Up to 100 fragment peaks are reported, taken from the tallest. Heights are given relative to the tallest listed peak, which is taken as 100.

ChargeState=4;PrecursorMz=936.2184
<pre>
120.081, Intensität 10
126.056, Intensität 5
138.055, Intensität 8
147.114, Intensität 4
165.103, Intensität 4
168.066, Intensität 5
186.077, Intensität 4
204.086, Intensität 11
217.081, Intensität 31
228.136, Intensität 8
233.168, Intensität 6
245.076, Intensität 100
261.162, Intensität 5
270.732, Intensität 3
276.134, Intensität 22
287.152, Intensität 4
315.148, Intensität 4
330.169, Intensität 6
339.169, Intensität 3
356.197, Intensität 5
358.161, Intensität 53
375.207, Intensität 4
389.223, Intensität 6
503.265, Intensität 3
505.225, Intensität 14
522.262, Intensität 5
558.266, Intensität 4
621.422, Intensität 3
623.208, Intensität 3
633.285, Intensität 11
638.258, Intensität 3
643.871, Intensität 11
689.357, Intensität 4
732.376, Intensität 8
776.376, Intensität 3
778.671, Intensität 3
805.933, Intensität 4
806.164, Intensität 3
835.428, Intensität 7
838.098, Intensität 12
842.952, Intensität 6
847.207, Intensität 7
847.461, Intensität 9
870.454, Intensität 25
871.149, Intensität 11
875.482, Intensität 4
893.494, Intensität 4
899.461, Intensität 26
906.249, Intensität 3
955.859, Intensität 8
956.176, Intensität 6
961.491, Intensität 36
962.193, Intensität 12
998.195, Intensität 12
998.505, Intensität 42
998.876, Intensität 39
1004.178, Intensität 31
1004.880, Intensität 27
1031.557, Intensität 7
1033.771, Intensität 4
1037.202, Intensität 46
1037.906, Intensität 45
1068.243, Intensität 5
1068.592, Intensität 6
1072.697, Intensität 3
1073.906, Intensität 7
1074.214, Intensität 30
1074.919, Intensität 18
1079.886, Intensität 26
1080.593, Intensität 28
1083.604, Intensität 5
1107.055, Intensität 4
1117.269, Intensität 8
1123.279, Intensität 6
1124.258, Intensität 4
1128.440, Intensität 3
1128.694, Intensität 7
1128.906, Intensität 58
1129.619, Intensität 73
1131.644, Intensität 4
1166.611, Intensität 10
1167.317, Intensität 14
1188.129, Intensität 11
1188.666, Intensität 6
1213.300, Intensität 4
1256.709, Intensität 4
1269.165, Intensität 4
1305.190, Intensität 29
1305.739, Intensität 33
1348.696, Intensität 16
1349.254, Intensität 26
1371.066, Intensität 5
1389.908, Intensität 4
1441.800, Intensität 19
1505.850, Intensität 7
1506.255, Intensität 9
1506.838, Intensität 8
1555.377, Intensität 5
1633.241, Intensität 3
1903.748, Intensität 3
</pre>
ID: DEIFQVQWSPHNETILASSGTDRRLNVWDLSK
How sure: 0.90
Modifications: none; Monoisotopic mass: 3740.8547 Da; Mass error: -2.7 ppm; Explained intensity: 46%; Bonds covered: 12 of 31; Measured neutral mass: 3740.844 Da; Order not fixed by the main ion series: D1-E2, N12-D22, R23-S31
Fragment ions: y1 at 147.11, y10++ at 643.87, y21++ at 1188.13, y22+++ at 838.10, y23++ at 1305.19, y23+++ at 870.45, y24++ at 1348.70, y24+++ at 899.46, y25+++ at 961.49, y26+++ at 1004.18, y27+++ at 1037.20, y28+++ at 1079.89, y29+++ at 1128.91, y30+++ at 1166.61, b2 at 245.08, b3 at 358.16, b4 at 505.23, b5 at 633.29, a2 at 217.08, a3 at 330.17, internal QV at 228.14, internal IF at 261.16, internal FQ at 276.13, internal QW-CO at 287.15, internal QW at 315.15, internal FQVQ at 503.27, imm F at 120.08

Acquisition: The sample was prepared from Homo sapiens. Digestion of the proteins employed trypsin. The experiment used HCD for fragmentation.